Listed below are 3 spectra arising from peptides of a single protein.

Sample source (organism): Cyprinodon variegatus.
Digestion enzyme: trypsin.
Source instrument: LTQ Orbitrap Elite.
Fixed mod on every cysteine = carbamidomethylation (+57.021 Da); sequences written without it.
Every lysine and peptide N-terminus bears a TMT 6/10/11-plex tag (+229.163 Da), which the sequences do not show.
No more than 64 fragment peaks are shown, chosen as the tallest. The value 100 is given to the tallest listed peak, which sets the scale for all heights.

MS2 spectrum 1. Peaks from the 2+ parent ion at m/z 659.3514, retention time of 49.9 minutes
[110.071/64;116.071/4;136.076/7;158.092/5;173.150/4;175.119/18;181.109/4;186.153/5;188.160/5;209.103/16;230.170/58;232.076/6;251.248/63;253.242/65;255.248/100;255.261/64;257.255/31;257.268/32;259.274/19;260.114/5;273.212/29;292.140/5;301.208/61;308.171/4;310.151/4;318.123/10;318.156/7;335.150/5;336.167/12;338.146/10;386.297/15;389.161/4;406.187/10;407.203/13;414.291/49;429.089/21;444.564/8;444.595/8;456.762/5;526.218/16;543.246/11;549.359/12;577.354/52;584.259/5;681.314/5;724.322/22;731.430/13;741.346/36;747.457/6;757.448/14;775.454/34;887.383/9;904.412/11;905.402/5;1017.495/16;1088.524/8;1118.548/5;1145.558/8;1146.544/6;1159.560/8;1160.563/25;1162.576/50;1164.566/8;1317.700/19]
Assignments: immonium H 110.07, immonium Y 136.08, y1-NH3 158.09, y1 175.12, HA-CO internal 181.11, HA internal 209.10, intact tag 230.17, AC internal 232.08, a1 273.21, THA-H2O internal 292.14, b1 301.21, THA internal 310.15, y2-NH3 318.12, PTH-H2O internal 318.16, y2 335.15, PTH internal 336.17, a2 386.30, y3-NH3 389.16, y3 406.19, PTHA internal 407.20, b2 414.29, b6++ 456.76, y4-NH3 526.22, y4 543.25, a3 549.36, b3 577.35, y6-NH3 724.32, y6 741.35, a5 747.46, b5-H2O 757.45, b5 775.45, y7-NH3 887.38, y7 904.41, y8 1017.50, precursor 1317.70
Rank 1: ALYPTHACR - 99%

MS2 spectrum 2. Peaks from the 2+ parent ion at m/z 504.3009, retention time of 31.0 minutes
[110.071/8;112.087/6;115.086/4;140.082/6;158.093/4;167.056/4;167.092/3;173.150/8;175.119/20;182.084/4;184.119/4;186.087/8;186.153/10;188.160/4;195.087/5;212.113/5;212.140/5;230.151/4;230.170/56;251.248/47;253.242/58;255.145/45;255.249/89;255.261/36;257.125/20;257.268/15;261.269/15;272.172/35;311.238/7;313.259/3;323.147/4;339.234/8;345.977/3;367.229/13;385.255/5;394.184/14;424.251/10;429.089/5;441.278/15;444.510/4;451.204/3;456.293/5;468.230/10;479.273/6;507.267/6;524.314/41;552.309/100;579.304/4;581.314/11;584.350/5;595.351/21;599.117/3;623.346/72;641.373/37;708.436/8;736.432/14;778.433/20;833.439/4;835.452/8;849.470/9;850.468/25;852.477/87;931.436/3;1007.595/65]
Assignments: immonium H 110.07, immonium R-NH3 112.09, y1-NH3 158.09, y1 175.12, intact tag 230.17, y2-NH3 255.15, GQA internal 257.13, y2 272.17, a1 339.23, b1 367.23, y3 385.26, b2 424.25, y4 456.29, a3 524.31, b3 552.31, y5 584.35, a4 595.35, b4 623.35, y6 641.37, a5 708.44, b5 736.43, precursor 1007.60
Rank 1: HGQAIPR - 99%

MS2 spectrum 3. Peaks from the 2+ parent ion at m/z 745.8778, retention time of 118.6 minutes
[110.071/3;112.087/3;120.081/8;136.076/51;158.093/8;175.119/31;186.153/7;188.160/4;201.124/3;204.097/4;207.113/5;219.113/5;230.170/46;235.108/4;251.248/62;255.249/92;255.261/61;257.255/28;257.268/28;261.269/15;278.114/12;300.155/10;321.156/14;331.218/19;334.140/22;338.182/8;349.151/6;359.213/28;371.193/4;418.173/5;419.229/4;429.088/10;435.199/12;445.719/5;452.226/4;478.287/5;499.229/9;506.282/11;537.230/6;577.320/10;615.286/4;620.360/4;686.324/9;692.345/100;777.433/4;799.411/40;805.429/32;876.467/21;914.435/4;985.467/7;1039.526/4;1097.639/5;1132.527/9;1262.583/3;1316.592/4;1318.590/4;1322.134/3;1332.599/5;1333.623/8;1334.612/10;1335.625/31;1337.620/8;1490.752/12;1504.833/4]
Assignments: immonium R-NH3 112.09, immonium F 120.08, immonium Y 136.08, y1-NH3 158.09, y1 175.12, AY-CO internal 207.11, FA internal 219.11, intact tag 230.17, AY internal 235.11, YN internal 278.11, ADI internal 300.16, y2-NH3 321.16, a1 331.22, FAD internal 334.14, y2 338.18, AYN internal 349.15, b1 359.21, ADIA internal 371.19, y3-NH3 435.20, y3 452.23, a2 478.29, b2 506.28, b3 577.32, y4 615.29, y5 686.32, b4 692.35, a5 777.43, y6 799.41, b5 805.43, b6 876.47, y7 914.44, y8 985.47, b7 1039.53, precursor 1490.75
Rank 1: EFADIAYNYR - 99%

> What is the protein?
Phenylalanine-4-hydroxylase (A0A3Q2D4E9).

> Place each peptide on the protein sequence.
EFADIAYNYR (185-194), HGQAIPR (195-201), ALYPTHACR (221-229).

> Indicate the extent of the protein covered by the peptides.
Sequence coverage is 5% (26 of 477 residues).